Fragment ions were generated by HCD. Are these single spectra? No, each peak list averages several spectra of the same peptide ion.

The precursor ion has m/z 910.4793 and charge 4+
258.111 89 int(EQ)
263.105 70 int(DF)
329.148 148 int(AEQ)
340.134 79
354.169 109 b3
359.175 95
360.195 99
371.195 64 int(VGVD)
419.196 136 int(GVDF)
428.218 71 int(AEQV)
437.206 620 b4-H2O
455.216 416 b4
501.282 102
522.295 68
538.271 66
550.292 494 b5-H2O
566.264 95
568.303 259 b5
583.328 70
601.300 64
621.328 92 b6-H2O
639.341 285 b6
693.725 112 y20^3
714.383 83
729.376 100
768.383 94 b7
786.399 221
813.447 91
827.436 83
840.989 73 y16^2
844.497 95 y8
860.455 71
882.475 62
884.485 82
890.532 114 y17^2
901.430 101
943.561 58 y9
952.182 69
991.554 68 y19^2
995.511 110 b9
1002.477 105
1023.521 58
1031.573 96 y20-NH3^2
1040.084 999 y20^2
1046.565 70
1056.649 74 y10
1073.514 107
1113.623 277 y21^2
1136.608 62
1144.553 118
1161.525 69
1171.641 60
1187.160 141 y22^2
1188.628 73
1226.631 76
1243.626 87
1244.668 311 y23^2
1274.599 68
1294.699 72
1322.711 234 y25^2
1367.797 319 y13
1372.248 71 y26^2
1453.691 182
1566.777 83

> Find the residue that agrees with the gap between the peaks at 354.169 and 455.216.
That is a gap of 101.047, so it matches threonine (T) (residue mass 101.048).

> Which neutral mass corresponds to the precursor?
Mass (neutral) 3637.888 Da, computed as (m/z − 1.00728) × 4.

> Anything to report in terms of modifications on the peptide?
Yes, modified as follows: cyclisation to pyroglutamate on Q1.

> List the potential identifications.
Q[Gln->pyro-Glu]LETLAEQVGVDFFPSDVGQKPVDIVNAALKEAK
How sure: 0.99

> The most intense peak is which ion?
The ion observed at m/z 1040.084 is y20^2. It represents the last 20 residues (PSDVGQKPVDIVNAALKEAK), charge 2+.